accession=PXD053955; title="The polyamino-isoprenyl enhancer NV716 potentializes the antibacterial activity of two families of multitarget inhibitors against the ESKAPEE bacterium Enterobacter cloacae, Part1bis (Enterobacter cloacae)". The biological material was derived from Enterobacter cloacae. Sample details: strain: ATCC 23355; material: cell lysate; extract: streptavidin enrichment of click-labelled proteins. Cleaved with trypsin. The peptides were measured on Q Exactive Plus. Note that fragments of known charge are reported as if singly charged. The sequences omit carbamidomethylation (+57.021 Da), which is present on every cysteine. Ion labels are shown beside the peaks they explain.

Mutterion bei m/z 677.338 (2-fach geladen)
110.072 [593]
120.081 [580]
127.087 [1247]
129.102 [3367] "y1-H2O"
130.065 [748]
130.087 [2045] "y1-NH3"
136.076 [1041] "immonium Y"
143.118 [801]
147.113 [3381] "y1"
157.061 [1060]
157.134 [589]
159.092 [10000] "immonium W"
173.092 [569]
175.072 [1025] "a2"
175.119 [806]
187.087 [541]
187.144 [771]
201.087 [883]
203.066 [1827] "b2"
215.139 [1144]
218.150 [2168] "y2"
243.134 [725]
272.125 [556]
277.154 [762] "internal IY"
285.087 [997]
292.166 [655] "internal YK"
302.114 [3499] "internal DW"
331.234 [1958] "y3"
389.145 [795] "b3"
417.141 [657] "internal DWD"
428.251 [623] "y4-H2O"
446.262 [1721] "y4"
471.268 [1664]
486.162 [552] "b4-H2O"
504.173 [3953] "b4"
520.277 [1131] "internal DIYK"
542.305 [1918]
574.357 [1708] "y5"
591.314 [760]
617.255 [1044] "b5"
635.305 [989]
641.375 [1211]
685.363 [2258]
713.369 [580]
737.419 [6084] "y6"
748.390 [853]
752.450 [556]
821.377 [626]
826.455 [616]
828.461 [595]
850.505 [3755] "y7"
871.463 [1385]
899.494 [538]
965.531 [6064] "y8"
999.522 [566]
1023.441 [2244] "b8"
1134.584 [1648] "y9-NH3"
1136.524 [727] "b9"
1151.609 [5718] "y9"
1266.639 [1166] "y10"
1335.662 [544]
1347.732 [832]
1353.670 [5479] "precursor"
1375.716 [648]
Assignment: SDWDIYKDIAK - firm, 99%
Monoisotopic mass: 1352.6612 Da; Explained intensity: 72%; Bonds covered: 10 of 10; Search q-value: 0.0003; Stretches of unproven order: none